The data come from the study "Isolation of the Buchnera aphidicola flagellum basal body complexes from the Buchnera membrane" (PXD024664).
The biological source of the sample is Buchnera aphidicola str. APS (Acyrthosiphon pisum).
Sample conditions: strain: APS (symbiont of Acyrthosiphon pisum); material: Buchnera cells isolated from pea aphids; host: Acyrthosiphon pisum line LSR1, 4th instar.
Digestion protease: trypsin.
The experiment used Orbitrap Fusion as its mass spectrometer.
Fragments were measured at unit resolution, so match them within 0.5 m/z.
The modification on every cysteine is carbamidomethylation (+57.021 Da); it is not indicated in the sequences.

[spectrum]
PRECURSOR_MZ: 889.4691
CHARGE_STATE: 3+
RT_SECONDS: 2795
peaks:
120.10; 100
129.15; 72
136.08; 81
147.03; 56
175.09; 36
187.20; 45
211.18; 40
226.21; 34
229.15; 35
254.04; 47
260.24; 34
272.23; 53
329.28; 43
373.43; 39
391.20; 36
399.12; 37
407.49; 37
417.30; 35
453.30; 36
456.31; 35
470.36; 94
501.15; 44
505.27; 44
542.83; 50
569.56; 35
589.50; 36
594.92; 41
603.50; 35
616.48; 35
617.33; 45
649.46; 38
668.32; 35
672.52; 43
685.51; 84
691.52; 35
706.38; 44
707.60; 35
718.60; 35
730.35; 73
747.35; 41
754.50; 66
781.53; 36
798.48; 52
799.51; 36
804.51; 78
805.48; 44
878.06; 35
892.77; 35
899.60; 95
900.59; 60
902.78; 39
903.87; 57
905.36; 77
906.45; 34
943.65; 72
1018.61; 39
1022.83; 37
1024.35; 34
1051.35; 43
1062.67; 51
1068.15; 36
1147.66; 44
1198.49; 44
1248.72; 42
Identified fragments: 120.10 -> immonium F | 136.08 -> immonium Y | 147.03 -> y1 | 260.24 -> y2 | 470.36 -> y4 | 617.33 -> b5 | 685.51 -> y6 | 730.35 -> b6 | 798.48 -> y7 | 899.60 -> y8 | 900.59 -> y8 isotope | 1062.67 -> y9 | 1147.66 -> b20^2
Candidate peptides: {"FLKDIISNDSDLENYTINTPLIK": 0.99}
Elemental formula: C120H192N28O40 | Mass error: +0.2 ppm | Explained intensity: 29% | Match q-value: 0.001 | From protein: Sulfite reductase [NADPH] flavoprotein alpha-component (cysJ, P57503)